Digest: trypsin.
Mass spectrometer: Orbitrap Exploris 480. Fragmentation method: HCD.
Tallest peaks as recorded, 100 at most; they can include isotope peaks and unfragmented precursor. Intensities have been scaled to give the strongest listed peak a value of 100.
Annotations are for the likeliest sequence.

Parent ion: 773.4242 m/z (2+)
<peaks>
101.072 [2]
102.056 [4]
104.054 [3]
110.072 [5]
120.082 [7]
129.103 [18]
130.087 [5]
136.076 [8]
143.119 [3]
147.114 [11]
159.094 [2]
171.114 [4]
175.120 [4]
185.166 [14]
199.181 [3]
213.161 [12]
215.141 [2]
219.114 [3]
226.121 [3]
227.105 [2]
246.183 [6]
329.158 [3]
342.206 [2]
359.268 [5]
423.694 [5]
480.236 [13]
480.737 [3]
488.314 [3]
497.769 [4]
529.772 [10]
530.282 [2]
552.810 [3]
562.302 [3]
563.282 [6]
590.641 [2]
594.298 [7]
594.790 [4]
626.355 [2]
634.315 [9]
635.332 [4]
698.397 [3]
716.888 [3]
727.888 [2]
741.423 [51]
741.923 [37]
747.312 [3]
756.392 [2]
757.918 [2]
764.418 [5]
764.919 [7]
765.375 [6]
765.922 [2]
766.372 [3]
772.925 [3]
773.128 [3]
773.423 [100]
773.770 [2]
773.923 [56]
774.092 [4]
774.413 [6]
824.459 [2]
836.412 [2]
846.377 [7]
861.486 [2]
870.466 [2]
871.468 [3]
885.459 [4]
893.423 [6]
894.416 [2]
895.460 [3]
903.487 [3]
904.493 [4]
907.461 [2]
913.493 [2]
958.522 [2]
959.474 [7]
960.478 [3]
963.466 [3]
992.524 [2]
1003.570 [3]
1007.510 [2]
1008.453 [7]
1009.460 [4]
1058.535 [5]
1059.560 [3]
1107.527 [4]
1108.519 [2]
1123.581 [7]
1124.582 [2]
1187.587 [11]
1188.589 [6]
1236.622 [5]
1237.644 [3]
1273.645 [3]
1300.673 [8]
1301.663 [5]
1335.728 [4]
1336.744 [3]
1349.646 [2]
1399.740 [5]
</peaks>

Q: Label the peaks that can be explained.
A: 147.114 [y1], 246.183 [y2], 359.268 [y3], 488.314 [y4], 329.158 [b3], 747.312 [b7], 846.377 [b8], 423.694 [b8²⁺], 959.474 [b9], 480.236 [b9²⁺], 1058.535 [b10], 529.772 [b10²⁺], 1187.587 [b11], 594.298 [b11²⁺], 1300.673 [b12], 1399.740 [b13], 129.103 [y1-H2O], 130.087 [y1-NH3], 1123.581 [b11-CH4SO], 1335.728 [b13-CH4SO], 741.423 [parent-CH4SO²⁺], 764.418 [parent-H2O²⁺], 764.919 [parent-NH3²⁺], 773.423 [parent²⁺], 342.206 [LVE internal], 102.056 [imm(E)], 104.054 [imm(M)], 480.737 [b9²⁺ M+1], 741.923 [parent-CH4SO²⁺ M+1], 773.923 [parent²⁺ M+1], 960.478 [b9 M+1], 1124.582 [b11-CH4SO M+1], 1188.589 [b11 M+1]

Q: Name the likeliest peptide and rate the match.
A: {"RGDAAEM[+15.9949]VLVELVK": "firm, 99%"}
Likely also present: IVVAYDKTGKPITTHDLEVDGAMAAWMR (4+, m/z 772.90): 175.120 [y1], 213.161 [b2], 563.282 [y4], 634.315 [y5], 893.423 [y8], 1349.646 [y12]